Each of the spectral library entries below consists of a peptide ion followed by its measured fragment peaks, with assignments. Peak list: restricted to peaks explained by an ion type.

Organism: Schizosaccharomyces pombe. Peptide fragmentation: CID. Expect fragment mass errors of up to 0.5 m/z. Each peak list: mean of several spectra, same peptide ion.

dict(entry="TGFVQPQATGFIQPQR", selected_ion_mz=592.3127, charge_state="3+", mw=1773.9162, ions=[(306.20, 0.077, "b3"), (321.30, 0.076, "y5++"), (394.80, 0.094, "y6++"), (400.30, 1.000, "y3"), (401.30, 0.102, "y3 13C"), (405.30, 0.141, "b4"), (466.10, 0.084, "b9++"), (473.90, 0.113, "y8++"), (494.30, 0.059, "b10++"), (511.30, 0.061, "y4-NH3"), (515.30, 0.169, "b5-H2O"), (528.30, 0.760, "y4"), (529.30, 0.111, "y4 13C"), (533.30, 0.684, "b5"), (534.30, 0.121, "b5 13C"), (568.00, 0.412, "b11++"), (573.80, 0.129, "y10++"), (622.00, 0.995, "y11++"), (624.30, 0.624, "b12++"), (641.40, 0.404, "y5"), (642.40, 0.121, "y5 13C"), (686.10, 0.121, "y12++"), (726.60, 0.153, "y13-H2O++"), (735.70, 0.085, "y13++"), (740.40, 0.056, "b7-H2O"), (758.30, 0.057, "b7"), (788.50, 0.198, "y6"), (789.50, 0.062, "y6 13C"), (801.10, 0.104, "b15++"), (845.50, 0.157, "y7"), (930.50, 0.119, "b9"), (987.40, 0.191, "b10"), (1134.50, 0.306, "b11"), (1135.50, 0.103, "b11 13C"), (1375.70, 0.069, "b13")])
How sure: near certain

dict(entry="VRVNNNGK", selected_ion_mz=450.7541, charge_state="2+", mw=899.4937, ions=[(147.10, 0.153, "y1"), (204.20, 0.303, "y2"), (239.20, 0.792, "b2-NH3"), (256.20, 0.840, "b2"), (318.20, 0.225, "y3"), (327.20, 0.149, "a3"), (469.20, 0.573, "b4"), (470.40, 0.173, "b4 13C"), (566.30, 0.187, "b5-NH3"), (583.40, 0.940, "b5"), (584.40, 0.353, "b5 13C"), (645.40, 0.569, "y6"), (646.30, 0.126, "y6 13C"), (697.40, 0.682, "b6"), (698.40, 0.328, "b6 13C"), (754.40, 1.000, "b7")])
How sure: near certain

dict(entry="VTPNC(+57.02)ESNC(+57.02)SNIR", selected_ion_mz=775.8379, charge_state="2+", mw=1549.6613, ions=[(649.40, 0.021, "y5"), (667.00, 0.071, "y11-H2O++"), (675.80, 1.000, "y11++"), (726.40, 0.028, "y12++"), (767.00, 0.068, "precursor-H2O++"), (850.40, 0.028, "y7")])
How sure: near certain

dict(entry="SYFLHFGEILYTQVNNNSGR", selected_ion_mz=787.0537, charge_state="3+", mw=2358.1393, ions=[(319.30, 0.079, "y3"), (433.30, 0.165, "y4"), (495.30, 0.104, "y9++"), (577.10, 0.111, "y10++"), (604.30, 0.175, "b10++"), (643.30, 0.089, "y6-H2O"), (661.30, 1.000, "y6"), (662.30, 0.154, "y6 13C"), (677.00, 0.134, "b11-H2O++"), (686.10, 0.243, "b11++"), (689.70, 0.107, "y12++"), (736.50, 0.332, "b12++"), (754.50, 0.097, "y13++"), (760.40, 0.905, "y7"), (761.40, 0.244, "y7 13C"), (800.50, 0.239, "b13++"), (841.20, 0.410, "b14-H2O++"), (850.10, 0.918, "b14++"), (870.50, 0.096, "y8-H2O"), (888.40, 0.290, "y8"), (889.40, 0.147, "y8 13C"), (907.20, 0.468, "b15++"), (955.00, 0.152, "b16-H2O++"), (964.20, 0.360, "b16++"), (972.50, 0.142, "y17-H2O++ or y9-NH3"), (989.40, 0.236, "y9"), (1012.10, 0.097, "b17-H2O++"), (1021.20, 0.241, "b17++"), (1064.60, 0.274, "b18++"), (1084.20, 0.132, "b19-H2O++"), (1093.20, 0.215, "b19++"), (1094.50, 0.313, "b9"), (1095.50, 0.098, "b9 13C"), (1152.50, 0.113, "y10"), (1207.60, 0.293, "b10"), (1208.50, 0.179, "b10 13C"), (1370.70, 0.180, "b11")])
How sure: near certain